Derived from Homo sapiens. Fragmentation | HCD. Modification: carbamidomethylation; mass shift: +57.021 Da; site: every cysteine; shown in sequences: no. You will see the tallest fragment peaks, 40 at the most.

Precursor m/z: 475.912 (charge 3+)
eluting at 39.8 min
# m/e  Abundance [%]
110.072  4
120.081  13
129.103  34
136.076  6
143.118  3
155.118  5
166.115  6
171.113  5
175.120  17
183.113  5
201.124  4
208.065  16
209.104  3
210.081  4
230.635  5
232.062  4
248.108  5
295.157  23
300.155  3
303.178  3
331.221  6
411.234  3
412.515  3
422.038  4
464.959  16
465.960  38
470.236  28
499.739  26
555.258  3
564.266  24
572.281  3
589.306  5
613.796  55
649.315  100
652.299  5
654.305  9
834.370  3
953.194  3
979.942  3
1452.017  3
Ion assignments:
- y1, 175.120
- y2, 331.221
- y2^2+, 166.115
- y3^2+, 230.635
- y4, 589.306
- y4^2+, 295.157
- y7^2+, 499.739
- y8^2+, 564.266
- y9^2+, 613.796
- y10^2+, 649.315
- y4-NH3, 572.281
- y6-NH3, 834.370
- y8-H2O^2+, 555.258
- b2-NH3, 183.113
- parent-NH3^3+, 470.236
- internal-AV-CO, 143.118
- internal-AV, 171.113
- internal-AVE, 300.155
- F immonium, 120.081
Proposed peptide: KAVEFFDEERR
Confidence: 99%
Elemental formula: C63H96N18O20; Calculated monoisotopic mass: 1424.7048 Da; Bond coverage: 8 of 10; Protein match: E3 ubiquitin-protein ligase SMURF2 (SMURF2, Q9HAU4); Protein positions: 658-668; Organism: Homo sapiens; Neutral mass: 1424.714 Da; Order not fixed by the main ion series: F5-D7